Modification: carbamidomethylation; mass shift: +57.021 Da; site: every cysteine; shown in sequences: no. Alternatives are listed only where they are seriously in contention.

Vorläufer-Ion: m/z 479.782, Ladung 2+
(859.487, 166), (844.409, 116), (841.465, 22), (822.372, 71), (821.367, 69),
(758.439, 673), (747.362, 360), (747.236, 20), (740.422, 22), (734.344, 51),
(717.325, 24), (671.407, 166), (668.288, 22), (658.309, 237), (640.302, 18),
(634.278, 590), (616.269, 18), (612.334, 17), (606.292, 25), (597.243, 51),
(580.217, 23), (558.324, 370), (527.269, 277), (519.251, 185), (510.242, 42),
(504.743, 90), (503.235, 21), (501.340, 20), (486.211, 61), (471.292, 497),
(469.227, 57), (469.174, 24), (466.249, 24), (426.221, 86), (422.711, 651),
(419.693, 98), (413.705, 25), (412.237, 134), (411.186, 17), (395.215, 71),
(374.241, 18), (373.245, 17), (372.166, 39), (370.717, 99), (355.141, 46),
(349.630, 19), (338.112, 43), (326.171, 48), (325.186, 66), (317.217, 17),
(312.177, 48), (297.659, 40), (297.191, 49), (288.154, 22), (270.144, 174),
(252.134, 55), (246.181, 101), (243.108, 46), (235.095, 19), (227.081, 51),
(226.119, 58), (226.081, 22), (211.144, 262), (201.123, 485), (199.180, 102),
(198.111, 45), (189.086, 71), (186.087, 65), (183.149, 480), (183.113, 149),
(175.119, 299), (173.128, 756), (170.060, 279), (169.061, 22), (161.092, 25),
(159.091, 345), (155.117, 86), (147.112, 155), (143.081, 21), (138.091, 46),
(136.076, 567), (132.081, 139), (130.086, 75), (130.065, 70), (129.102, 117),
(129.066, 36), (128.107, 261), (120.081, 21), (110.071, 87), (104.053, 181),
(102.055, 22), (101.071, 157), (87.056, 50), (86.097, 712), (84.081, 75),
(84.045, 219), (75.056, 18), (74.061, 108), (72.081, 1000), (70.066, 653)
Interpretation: VTSISPGAVK, 99%
Elemental formula: C42H75N11O14 | Matched intensity: 47% | Residues the ladder does not order: none
Annotated peaks: 72.081 -> immonium V, 173.128 -> a2, 86.097 -> immonium L/I, 758.439 -> y8, 70.066 -> immonium P, 471.292 -> y5, 201.123 -> b2, 558.324 -> y6, 270.144 -> b3-18, 671.407 -> y7, 859.487 -> y9, 101.071 -> GA-28 internal, 147.112 -> y1, 183.113 -> b2-18, 129.102 -> y1-18, 74.061 -> immonium T, 246.181 -> y2, 370.717 -> y8-18^2, 130.086 -> y1-17, 84.081 -> immonium K-17, 189.086 -> TS internal, 325.186 -> PGAV internal, 226.119 -> PGA internal, 129.066 -> GA internal, 161.092 -> TS-28 internal, 288.154 -> b3, 740.422 -> y8-18, 374.241 -> y4, 317.217 -> y3

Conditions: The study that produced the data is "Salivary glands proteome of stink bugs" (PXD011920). Conditions of this sample: material: salivary glands (mature females); extract: soluble protein, trypsin digest. Proteolysis: trypsin. Instrument = Q Exactive Plus.